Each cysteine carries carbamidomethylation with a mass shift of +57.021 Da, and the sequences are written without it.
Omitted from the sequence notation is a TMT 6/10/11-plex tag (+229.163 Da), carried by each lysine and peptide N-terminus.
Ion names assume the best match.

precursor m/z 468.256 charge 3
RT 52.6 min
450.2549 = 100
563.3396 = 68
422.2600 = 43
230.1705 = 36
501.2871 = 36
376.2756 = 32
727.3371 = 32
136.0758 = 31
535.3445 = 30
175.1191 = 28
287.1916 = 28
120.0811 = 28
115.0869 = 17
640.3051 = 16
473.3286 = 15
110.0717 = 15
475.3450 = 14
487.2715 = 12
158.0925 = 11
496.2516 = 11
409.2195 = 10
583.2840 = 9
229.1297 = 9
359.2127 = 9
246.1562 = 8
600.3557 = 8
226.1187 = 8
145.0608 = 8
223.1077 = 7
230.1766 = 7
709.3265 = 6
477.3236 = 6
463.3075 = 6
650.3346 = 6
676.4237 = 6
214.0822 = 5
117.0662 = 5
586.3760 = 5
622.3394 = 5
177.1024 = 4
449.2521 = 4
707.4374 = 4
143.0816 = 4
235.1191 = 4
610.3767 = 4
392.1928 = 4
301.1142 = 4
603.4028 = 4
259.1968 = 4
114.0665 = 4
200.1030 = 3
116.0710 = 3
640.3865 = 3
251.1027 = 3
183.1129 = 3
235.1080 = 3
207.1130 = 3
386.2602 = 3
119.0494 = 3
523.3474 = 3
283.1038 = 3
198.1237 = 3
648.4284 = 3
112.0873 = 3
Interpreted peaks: y1 175.1191 | y2 246.1562 | y3 409.2195 | y4 496.2516 | y5 583.2840 | y6 640.3051 | y7 727.3371 | b1 287.1916 | b2 450.2549 | b3 563.3396 | b4 676.4237 | y1-NH3 158.0925 | y2-NH3 229.1297 | y3-NH3 392.1928 | y7-H2O 709.3265 | a1 259.1968 | a2 422.2600 | a3 535.3445 | a4 648.4284 | internal SG-CO 117.0662 | internal SG 145.0608 | internal YA-CO 207.1130 | internal SY-CO 223.1077 | internal YA 235.1080 | internal SY 251.1027 | imm R-NH3 112.0873 | imm Y 136.0758 | cleaved tag 230.1705
Top hit: GYLISGSSYAR
Chance of being right: 0.99
Modified residues: only the fixed ones | Chemical formula: C60[13C]4H100N15[15N]O19 | Monoisotopic mass: 1401.7455 Da | Cleavages seen: 10 of 10 | Protein: Cullin-associated NEDD8-dissociated protein 1 (CAND1, Q86VP6) | Location: 972-982 | Taxon: Homo sapiens | Precursor neutral mass: 1401.746 Da | Order taken from the database: none

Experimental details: Sample source (organism): Homo sapiens. Experimental condition: run type: fraction series; material: cells; fraction: 4. The peptides result from digestion with trypsin. Data were collected with HCD fragmentation on Q Exactive HF.